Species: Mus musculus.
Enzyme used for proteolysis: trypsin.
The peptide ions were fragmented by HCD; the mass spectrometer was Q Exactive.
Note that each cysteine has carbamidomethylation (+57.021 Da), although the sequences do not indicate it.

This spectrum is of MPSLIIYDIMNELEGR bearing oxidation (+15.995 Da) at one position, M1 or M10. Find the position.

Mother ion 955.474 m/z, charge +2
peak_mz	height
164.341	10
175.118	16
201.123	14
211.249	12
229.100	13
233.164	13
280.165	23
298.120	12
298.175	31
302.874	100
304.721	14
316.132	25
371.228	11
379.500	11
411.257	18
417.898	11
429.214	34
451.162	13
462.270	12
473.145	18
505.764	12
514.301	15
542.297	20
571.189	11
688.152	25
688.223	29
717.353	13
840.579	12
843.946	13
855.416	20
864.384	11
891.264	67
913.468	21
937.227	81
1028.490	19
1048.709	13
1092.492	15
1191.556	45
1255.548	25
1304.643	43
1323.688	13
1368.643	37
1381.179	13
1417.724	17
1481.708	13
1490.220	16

Modification at M10 explains b4 at 429.214, y10 at 1255.548 and y11 at 1368.643; modification at M1 does not. The modification is placed on M10, which gives MPSLIIYDIM[Oxidation]NELEGR.

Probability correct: 99%
Peak labels: y1 at 175.118 | b2 at 229.100 | internal PSL-18 at 280.165 | b3-18 at 298.120 | internal PSL at 298.175 | b3 at 316.132 | internal PSLI at 411.257 | b4 at 429.214 | a5 at 514.301 | b5 at 542.297 | y6 at 717.353 | y7 at 864.384 | y8-64 at 913.468 | y9-64 at 1028.490 | y9 at 1092.492 | y10-64 at 1191.556 | y10 at 1255.548 | y11-64 at 1304.643 | y11 at 1368.643 | y12-64 at 1417.724